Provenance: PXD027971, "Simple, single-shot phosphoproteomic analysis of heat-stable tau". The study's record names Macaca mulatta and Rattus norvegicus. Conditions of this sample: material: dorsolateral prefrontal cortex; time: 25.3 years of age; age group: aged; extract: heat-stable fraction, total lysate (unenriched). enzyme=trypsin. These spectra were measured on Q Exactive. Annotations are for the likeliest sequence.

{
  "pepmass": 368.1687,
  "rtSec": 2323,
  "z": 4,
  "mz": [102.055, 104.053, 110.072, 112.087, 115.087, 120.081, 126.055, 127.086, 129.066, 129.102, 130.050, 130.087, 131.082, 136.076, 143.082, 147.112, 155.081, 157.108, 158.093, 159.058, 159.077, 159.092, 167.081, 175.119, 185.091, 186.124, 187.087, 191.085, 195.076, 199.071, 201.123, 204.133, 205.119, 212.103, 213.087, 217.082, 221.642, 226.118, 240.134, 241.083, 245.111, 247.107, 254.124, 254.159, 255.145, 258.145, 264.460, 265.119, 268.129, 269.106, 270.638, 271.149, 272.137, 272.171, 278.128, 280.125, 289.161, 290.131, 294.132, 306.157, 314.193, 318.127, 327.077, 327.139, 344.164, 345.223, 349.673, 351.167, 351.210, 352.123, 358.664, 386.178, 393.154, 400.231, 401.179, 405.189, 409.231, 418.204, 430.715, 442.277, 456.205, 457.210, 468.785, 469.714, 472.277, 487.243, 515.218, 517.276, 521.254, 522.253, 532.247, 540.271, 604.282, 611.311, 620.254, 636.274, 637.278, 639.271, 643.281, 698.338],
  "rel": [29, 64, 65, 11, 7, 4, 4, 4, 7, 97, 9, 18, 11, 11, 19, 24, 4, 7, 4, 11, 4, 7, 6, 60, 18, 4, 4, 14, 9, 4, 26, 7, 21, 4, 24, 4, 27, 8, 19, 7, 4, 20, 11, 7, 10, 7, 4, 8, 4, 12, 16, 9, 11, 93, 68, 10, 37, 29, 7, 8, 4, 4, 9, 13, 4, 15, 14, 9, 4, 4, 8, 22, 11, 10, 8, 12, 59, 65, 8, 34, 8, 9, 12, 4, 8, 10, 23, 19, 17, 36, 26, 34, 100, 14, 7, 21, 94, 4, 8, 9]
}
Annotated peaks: {"102.055": "imm(E)", "104.053": "imm(M)", "110.072": "imm(H)", "112.087": "imm(R-NH3)", "157.108": "y1-H2O", "158.093": "y1-NH3", "175.119": "y1", "205.119": "y3^2+", "254.124": "b2-NH3", "254.159": "y2-H2O", "255.145": "y2-NH3", "270.638": "y4^2+", "271.149": "b2", "272.171": "y2", "306.157": "y5^2+", "349.673": "y6^2+", "386.178": "b3", "401.179": "int. RDE", "405.189": "y7-H2O^2+", "409.231": "y3", "469.714": "y8-NH3^2+", "515.218": "b4", "540.271": "y4", "611.311": "y5", "639.271": "b11-H2O^2+", "643.281": "b5", "698.338": "y6"}
Proposed sequence: NRDEQESAMHPR 0.99
Molecular formula: C57H92N22O22S
Error: -1.4 ppm
Bond coverage: 10 of 11
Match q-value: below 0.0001
Order taken from the database: N1-R2